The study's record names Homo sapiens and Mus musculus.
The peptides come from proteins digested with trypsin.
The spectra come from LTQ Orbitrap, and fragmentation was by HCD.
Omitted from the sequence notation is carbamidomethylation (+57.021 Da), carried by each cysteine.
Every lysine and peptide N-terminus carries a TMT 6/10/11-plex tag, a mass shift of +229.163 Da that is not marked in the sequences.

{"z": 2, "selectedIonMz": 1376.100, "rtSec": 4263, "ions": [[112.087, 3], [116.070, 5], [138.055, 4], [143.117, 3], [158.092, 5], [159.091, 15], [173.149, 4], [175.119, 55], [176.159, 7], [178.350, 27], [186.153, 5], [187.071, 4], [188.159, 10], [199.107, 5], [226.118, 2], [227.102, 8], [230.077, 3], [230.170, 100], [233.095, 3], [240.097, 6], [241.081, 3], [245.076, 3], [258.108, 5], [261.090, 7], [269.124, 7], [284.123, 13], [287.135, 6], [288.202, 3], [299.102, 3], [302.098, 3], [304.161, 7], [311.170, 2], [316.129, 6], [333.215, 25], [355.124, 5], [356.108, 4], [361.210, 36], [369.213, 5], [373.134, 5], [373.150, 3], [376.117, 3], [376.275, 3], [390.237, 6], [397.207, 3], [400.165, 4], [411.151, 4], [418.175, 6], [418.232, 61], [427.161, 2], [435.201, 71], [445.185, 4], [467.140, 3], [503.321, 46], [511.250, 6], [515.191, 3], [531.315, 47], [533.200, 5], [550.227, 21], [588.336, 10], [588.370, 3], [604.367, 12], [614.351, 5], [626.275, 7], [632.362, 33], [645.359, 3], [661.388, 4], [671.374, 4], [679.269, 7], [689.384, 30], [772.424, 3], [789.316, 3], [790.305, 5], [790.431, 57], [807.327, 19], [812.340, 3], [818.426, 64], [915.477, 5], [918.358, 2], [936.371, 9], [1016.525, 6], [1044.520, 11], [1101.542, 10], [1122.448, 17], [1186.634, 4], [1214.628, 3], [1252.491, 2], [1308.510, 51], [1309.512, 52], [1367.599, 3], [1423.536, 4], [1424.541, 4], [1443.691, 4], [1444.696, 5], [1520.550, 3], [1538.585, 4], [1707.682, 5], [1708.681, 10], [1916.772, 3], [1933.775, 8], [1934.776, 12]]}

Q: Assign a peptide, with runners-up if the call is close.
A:
#1 MGLTGEPEGLNDGEWEQEDMER | 0.99

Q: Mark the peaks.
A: 230.17 tag ion, 435.20 y(3), 818.43 b(6), 418.23 b(2), 790.43 a(6), 175.12 y(1), 1309.51 y(10) isotope, 1308.51 y(10), 531.32 b(3), 503.32 a(3), 361.21 b(1), 632.36 b(4), 689.38 b(5), 333.22 a(1), 550.23 y(4), 807.33 y(6), 1122.45 y(8), 159.09 immonium W, 284.12 internal GEP, 1934.78 y(16) isotope, 604.37 a(4), 1044.52 b(8), 1101.54 b(9), 1708.68 y(14) isotope, 936.37 y(7), 227.10 internal EP, 1933.78 y(16), 626.28 internal PEGLND, 304.16 y(2), 261.09 internal ME, 679.27 y(5), 390.24 a(2), 418.18 y(3)-17, 240.10 internal EQ-18, 287.14 y(2)-17, 316.13 internal EW, 511.25 internal PEGLN, 1016.53 a(8), 158.09 y(1)-17, 373.13 internal QED, 1707.68 y(14), 533.20 y(4)-17, 258.11 internal EQ, 1444.70 b(12) isotope, 915.48 b(7), 199.11 internal EP-28, 790.31 y(6)-17, 614.35 b(4)-18, 355.12 internal QED-18, 1443.69 b(12), 1186.63 a(10), 1424.54 y(11) isotope, 1423.54 y(11), 661.39 a(5), 187.07 internal GE, 671.37 b(5)-18, 245.08 internal ED, 1520.55 y(12)-17, 397.21 internal PEGL, 112.09 immonium R-17, 376.12 internal EDM, 789.32 y(6)-18, 230.08 internal ND, 233.10 internal ME-28, 1214.63 b(10), 1367.60 prec-17^2, 302.10 internal DGE, 373.15 internal GEW, 918.36 y(7)-18

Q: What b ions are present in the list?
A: b1, b2, b3, b4, b5, b6, b7, b8, b9, b10 and b12.

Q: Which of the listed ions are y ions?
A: y1, y2, y3, y4, y5, y6, y7, y8, y10, y11, y14 and y16.

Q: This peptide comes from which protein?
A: Rho guanine nucleotide exchange factor 35 (ARHGEF35, A5YM69, Homo sapiens), residues 291 to 312; the same sequence is also encoded elsewhere (other genes: 1).